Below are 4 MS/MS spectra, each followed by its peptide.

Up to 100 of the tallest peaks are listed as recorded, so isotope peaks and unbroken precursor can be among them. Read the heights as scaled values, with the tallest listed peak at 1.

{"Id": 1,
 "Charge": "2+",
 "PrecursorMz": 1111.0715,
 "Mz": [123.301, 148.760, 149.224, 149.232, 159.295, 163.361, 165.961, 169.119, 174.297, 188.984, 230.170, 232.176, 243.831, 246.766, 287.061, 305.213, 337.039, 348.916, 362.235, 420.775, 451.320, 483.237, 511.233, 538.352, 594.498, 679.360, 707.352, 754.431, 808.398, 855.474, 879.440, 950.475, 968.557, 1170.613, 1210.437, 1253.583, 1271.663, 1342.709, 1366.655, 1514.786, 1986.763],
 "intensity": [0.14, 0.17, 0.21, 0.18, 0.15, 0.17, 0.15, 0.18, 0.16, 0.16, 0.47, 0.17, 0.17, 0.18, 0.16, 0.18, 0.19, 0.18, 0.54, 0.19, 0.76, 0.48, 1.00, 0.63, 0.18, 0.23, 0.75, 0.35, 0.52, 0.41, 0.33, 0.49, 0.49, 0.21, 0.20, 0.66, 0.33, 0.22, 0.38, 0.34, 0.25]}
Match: [+304.2071]-GC[+45.9877]PVTAATSDLTSESK[+304.2071]
Match probability: 90%
Observed mass: 2220.128 Da
Peaks accounted for: 451.320 y(1); 538.352 y(2); 754.431 y(4); 855.474 y(5); 968.557 y(6); 1170.613 y(8); 1271.663 y(9); 1342.709 y(10); 1514.786 y(12); 362.235 b(1); 511.233 b(2); 707.352 b(4); 808.398 b(5); 879.440 b(6); 950.475 b(7); 1253.583 b(10); 1366.655 b(11); 483.237 a(2); 679.360 a(4); 305.213 cleaved tag

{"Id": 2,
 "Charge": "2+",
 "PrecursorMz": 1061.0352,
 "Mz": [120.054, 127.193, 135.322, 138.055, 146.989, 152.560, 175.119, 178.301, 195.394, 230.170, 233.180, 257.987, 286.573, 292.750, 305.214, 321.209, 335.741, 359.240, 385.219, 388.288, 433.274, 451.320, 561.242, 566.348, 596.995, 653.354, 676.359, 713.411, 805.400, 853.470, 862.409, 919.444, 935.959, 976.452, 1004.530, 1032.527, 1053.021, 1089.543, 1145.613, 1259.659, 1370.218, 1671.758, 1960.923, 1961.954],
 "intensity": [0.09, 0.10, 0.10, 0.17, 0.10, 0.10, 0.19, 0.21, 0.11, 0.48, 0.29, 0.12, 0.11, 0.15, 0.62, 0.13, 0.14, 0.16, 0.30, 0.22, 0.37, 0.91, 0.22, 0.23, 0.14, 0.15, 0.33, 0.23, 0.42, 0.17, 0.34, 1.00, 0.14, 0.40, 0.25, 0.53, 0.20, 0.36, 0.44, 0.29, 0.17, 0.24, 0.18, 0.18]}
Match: [+304.2071]-QNEENILNC[+45.9877]FDK[+304.2071]
Match probability: 90%
Observed mass: 2120.056 Da
Peaks accounted for: 451.320 y(1); 566.348 y(2); 713.411 y(3); 862.409 y(4); 976.452 y(5); 1089.543 y(6); 433.274 b(1); 676.359 b(3); 805.400 b(4); 919.444 b(5); 1032.527 b(6); 1145.613 b(7); 1259.659 b(8); 1671.758 y(11)-NH3; 1004.530 a(6); 305.214 cleaved tag

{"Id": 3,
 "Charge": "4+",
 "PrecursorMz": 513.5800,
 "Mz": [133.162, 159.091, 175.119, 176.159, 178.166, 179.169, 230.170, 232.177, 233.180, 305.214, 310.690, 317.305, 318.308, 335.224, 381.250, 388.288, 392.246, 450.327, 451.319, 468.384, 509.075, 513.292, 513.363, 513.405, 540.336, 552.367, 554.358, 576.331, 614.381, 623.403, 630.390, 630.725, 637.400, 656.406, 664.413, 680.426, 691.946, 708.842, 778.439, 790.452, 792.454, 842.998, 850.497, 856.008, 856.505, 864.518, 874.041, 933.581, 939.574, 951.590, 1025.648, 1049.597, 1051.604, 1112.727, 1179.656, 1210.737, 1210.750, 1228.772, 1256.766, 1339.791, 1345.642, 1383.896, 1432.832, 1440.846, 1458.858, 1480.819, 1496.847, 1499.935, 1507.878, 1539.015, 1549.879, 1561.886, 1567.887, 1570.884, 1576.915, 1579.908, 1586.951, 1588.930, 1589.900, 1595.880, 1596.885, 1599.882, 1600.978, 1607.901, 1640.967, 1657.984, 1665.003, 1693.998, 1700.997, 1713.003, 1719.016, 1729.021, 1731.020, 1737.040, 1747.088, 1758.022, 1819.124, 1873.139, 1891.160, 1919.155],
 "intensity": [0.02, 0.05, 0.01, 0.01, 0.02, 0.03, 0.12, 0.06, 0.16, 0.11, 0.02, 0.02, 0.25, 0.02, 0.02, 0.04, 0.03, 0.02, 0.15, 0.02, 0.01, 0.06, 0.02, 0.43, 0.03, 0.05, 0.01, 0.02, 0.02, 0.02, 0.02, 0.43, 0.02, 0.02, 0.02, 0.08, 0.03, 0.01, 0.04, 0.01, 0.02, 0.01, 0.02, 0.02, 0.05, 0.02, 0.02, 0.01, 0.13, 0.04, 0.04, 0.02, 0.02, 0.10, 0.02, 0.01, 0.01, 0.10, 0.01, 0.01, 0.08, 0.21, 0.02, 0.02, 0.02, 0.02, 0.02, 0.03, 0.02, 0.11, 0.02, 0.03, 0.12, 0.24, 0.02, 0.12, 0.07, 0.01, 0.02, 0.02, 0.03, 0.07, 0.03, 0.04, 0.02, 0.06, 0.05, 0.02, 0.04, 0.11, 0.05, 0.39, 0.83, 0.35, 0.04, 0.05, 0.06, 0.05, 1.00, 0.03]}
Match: [+304.2071]-SK[+304.2071]DK[+304.2071]GATK[+304.2071]
Match probability: 90%
Observed mass: 2050.291 Da
Peaks accounted for: 451.319 y(1); 552.367 y(2); 623.403 y(3); 680.426 y(4); 1112.727 y(5); 614.381 y(6) 2+; 392.246 b(1); 939.574 b(3); 1499.935 b(6); 1600.978 b(7); 1210.737 y(6)-NH3; 509.075 precursor-H2O 4+; 305.214 cleaved tag

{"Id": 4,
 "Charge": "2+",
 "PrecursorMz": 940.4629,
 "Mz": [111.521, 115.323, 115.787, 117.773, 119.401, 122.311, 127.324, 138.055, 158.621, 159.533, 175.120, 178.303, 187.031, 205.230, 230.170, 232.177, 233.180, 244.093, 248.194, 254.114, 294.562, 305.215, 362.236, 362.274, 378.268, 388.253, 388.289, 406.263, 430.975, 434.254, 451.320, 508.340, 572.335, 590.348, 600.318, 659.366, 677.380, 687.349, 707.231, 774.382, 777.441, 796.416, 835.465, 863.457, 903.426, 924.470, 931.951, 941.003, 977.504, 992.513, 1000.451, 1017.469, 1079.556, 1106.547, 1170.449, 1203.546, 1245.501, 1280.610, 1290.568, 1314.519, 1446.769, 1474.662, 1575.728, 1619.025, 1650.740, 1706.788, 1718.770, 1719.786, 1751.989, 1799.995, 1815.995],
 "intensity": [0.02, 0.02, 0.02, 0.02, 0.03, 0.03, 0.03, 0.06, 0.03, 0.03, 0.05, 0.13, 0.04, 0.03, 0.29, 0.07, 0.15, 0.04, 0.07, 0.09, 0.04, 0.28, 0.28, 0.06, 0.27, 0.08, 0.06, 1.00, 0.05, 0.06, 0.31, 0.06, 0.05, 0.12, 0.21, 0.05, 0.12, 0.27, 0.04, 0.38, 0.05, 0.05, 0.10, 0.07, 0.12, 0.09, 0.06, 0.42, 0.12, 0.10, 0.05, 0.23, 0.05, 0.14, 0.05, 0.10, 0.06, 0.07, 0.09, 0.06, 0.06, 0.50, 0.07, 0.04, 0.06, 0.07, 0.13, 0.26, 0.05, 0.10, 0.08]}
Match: [+304.2071]-TPSSWNESSC[+45.9877]K[+304.2071]
Match probability: 90%
Observed mass: 1878.911 Da
Peaks accounted for: 451.320 y(1); 600.318 y(2); 687.349 y(3); 774.382 y(4); 903.426 y(5); 1017.469 y(6); 1203.546 y(7); 1290.568 y(8); 1474.662 y(10); 406.263 b(1); 590.348 b(3); 677.380 b(4); 863.457 b(5); 977.504 b(6); 1106.547 b(7); 1280.610 b(9); 572.335 b(3)-H2O; 659.366 b(4)-H2O; 378.268 a(1); 835.465 a(5); 931.951 precursor-NH3 2+; 244.093 internal NE; 305.215 cleaved tag

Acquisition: Organism: Mus musculus. Enzyme: trypsin. The data come from Orbitrap Fusion Lumos.